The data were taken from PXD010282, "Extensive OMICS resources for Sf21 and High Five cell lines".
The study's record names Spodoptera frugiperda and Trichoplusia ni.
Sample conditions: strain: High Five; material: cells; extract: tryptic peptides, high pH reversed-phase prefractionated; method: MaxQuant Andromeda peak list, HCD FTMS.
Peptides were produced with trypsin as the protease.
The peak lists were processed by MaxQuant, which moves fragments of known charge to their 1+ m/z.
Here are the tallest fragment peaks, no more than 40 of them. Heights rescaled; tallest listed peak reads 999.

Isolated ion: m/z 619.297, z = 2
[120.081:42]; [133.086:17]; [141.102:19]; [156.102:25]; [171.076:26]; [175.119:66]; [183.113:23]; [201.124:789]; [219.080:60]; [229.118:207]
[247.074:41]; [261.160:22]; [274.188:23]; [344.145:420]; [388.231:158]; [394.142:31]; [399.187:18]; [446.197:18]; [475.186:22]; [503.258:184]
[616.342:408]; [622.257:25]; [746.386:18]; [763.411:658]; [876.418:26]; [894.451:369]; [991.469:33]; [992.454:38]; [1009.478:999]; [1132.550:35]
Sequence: DIDMFLDNVR, probability 99%
Formula: C53H84N14O18S | Theoretical neutral mass: 1236.5809 Da | Bond coverage: 8 of 9 | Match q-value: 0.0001 | From protein: Striatin-interacting protein 1 (LOC113500551, A0A7E5W910) | Position in protein: 412-421 | Organism: Trichoplusia ni | Residues the ladder does not order: D1-I2
Assigned peaks: 175.119 is y1 | 274.188 is y2 | 388.231 is y3 | 503.258 is y4 | 616.342 is y5 | 763.411 is y6 | 894.451 is y7 | 1009.478 is y8 | 229.118 is b2 | 344.145 is b3 | 475.186 is b4 | 622.257 is b5 | 746.386 is y6-NH3 | 991.469 is y8-H2O | 992.454 is y8-NH3 | 201.124 is a2 | 219.080 is int(DM-CO) | 247.074 is int(DM) | 261.160 is int(FL) | 394.142 is int(DMF) | 120.081 is imm F